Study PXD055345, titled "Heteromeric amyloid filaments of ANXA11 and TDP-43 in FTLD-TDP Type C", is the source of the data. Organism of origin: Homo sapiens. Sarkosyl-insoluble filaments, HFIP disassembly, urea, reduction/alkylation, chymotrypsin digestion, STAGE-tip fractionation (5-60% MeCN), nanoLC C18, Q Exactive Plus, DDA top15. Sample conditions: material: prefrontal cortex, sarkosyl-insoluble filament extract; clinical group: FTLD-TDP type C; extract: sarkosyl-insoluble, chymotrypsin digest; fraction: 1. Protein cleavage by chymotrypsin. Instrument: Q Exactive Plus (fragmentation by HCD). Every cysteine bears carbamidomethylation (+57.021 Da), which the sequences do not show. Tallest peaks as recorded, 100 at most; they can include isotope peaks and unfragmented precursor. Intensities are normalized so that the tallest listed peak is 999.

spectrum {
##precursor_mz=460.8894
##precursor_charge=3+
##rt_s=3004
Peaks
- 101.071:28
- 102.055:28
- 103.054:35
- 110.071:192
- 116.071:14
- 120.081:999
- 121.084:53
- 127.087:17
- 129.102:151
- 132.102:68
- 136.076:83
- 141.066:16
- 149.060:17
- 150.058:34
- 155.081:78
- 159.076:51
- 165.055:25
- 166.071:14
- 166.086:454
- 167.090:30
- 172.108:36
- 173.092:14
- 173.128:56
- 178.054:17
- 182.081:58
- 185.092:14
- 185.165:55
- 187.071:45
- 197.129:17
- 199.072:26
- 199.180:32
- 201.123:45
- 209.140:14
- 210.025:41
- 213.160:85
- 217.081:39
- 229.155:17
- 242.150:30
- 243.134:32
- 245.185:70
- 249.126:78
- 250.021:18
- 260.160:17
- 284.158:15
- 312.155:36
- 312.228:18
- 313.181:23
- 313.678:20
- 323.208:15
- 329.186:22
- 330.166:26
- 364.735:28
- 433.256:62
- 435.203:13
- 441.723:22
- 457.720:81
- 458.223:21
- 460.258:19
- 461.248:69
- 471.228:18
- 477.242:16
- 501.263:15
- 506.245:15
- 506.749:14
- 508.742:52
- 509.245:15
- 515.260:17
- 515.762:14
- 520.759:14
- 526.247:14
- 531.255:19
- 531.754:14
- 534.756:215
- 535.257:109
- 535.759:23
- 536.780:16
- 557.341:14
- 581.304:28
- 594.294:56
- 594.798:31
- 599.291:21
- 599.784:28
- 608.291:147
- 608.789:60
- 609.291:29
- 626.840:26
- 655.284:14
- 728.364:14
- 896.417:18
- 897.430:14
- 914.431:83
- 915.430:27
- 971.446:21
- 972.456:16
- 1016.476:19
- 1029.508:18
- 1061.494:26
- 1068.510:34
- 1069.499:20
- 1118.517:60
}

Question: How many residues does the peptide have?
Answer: Its length is 12 residues.

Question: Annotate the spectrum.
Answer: 166.09 is y1 +F, 187.07 is b2 +GE, 728.36 is b6, 914.43 is b8 +AD, 457.72 is b8++, 506.25 is b9++ +P, 1068.51 is b10 +G, 534.76 is b10++, 608.29 is b11++ +F, 896.42 is b8-H2O, 526.25 is b10-NH3++, 599.29 is b11-H2O++, 599.78 is b11-NH3++, 159.08 is a2, 127.09 is int(PG-CO), 155.08 is int(PG), 471.23 is int(RQAD), 101.07 is immonium Q, 102.06 is immonium E, 120.08 is immonium F, 121.08 is immonium F iso1, 167.09 is y1 iso1, 458.22 is b8++ iso1, 506.75 is b9++ iso1, 535.26 is b10++ iso1, 535.76 is b10++ iso2, 608.79 is b11++ iso1, 609.29 is b11++ iso2, 915.43 is b8 iso1

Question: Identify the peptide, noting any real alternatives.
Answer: GEEKRQADPGFF
Estimated confidence: confident, 99%

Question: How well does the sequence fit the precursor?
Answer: m/z (calc) = 460.8896; error = -0.4 ppm.

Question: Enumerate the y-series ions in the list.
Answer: y1.

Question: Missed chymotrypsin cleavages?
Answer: Yes, 1: after F11.

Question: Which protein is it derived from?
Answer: Phosphomevalonate kinase (PMVK, Q15126), residues 80 to 91.